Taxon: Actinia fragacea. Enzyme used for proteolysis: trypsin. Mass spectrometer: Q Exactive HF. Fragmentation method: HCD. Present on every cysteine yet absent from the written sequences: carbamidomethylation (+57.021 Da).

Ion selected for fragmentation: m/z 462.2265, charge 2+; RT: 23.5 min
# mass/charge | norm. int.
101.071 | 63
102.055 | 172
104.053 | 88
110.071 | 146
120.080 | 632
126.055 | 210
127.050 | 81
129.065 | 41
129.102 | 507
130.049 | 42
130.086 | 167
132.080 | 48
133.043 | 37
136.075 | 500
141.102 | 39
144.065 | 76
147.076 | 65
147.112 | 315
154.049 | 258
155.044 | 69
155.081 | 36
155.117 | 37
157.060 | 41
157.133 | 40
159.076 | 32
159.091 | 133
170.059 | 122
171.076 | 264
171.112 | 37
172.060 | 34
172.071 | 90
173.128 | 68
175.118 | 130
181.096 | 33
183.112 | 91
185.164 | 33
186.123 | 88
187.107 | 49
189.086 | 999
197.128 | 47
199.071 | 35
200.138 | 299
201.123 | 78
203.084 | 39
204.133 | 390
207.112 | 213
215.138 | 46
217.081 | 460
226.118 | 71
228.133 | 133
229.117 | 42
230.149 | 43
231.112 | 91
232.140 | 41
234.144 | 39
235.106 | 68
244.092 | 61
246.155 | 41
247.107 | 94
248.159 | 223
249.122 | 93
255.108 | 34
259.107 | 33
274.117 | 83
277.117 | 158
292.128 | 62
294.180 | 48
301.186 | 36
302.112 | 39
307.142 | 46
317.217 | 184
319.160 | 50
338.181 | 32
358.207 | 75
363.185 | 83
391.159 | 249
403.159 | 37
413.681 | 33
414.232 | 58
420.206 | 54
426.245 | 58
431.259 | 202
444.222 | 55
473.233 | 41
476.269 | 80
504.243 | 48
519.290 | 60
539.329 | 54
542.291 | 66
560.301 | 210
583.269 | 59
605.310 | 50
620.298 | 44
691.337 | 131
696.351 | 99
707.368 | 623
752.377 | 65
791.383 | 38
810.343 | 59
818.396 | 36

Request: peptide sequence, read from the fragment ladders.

The precursor ion at m/z 462.2265 carries charge 2+, so its neutral mass is 922.438 Da.

y ladder as read from the C-terminus, with water plus a proton (19.018) as the base:
y1 147.112: +128.094 = K
y2 204.133: +57.021 = G
y3 317.217: +113.084 = L/I
y4 431.259: +114.042 = N
y5 560.301: +129.042 = E
y6 707.368: +147.067 = F
Intact peptide (MH+) less the final y ion: 216.08 = maybe D + T, or E + S; order not shown

These steps get as far as [216.08]FENLGK, leaving the gaps open. Leu and Ile weigh the same, so both are written L.

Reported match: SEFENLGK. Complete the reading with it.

216.08 = SE (calculated 216.075)
Peptide mass: 922.440 Da (calculated).

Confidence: 0.99
Fragment matches: immonium E at 102.06 | immonium F at 120.08 | y1-H2O at 129.10 | y1-NH3 at 130.09 | y1 at 147.11 | y2-H2O at 186.12 | y2-NH3 at 187.11 | a2 at 189.09 | b2-H2O at 199.07 | y2 at 204.13 | b2 at 217.08 | y3 at 317.22 | FEN internal at 391.16 | y4-NH3 at 414.23 | y4 at 431.26 | FENL internal at 504.24 | y5-H2O at 542.29 | y5 at 560.30 | y6 at 707.37 | y7-H2O at 818.40